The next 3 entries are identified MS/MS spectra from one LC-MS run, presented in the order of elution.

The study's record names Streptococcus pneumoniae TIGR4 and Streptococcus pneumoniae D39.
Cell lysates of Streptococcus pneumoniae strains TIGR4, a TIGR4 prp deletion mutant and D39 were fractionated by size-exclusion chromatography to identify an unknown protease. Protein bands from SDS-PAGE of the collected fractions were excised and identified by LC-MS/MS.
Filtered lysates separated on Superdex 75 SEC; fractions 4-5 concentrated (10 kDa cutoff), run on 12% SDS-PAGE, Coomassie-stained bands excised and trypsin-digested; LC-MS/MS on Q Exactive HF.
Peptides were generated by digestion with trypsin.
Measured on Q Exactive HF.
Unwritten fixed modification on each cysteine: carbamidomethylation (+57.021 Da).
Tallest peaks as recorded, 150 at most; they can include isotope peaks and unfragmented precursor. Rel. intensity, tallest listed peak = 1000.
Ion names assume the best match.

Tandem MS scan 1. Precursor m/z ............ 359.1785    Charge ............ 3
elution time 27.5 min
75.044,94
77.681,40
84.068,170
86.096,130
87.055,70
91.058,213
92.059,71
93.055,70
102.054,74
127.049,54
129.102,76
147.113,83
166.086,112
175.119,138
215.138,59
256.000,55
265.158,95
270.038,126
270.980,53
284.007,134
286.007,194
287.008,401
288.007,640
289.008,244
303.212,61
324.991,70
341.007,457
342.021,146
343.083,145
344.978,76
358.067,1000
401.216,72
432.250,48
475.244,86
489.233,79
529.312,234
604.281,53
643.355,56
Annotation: 147.113 is y1+ | 303.212 is y2+ | 432.250 is y3+ | 529.312 is y4+ | 265.158 is y4++ | 643.355 is y5+ | 129.102 is y1-H2O+ | 87.055 is immonium N | 102.054 is immonium E
Interpretation: VM[Oxidation]GENPERK, 0.90
Share of listed intensity explained: 13%; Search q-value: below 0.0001; Order taken from the database: V1-E4

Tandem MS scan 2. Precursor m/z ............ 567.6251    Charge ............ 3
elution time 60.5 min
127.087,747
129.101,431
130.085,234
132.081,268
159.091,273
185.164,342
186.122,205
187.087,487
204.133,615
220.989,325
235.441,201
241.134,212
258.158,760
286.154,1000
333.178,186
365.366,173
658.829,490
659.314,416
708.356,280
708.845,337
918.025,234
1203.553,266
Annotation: 204.133 is y2+ | 333.178 is y3+ | 1203.553 is y11+ | 658.829 is y12++ | 708.356 is y13++ | 286.154 is b2+ | 129.101 is y1-H2O+ | 130.085 is y1-NH3+ | 186.122 is y2-H2O+ | 258.158 is a2+ | 159.091 is immonium W
Interpretation: VWVIGVDRDQEAEGK, 0.90
Share of listed intensity explained: 56%; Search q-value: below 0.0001; Order taken from the database: V1-W2, G5-A12, G14-K15

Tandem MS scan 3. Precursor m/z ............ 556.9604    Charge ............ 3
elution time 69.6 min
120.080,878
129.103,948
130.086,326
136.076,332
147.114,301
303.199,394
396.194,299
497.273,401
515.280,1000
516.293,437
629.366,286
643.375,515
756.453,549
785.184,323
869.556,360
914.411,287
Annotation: 147.114 is y1+ | 303.199 is y3+ | 515.280 is y5+ | 643.375 is y6+ | 756.453 is y7+ | 869.556 is y8+ | 129.103 is y1-H2O+ | 130.086 is y1-NH3+ | 497.273 is y5-H2O+ | 396.194 is int(TFF) | 120.080 is immonium F
Interpretation: M[Oxidation]EQTFFIIKPDGVK, 0.90
Share of listed intensity explained: 78%; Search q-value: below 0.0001; Order taken from the database: M1-F6, P10-D11, G12-V13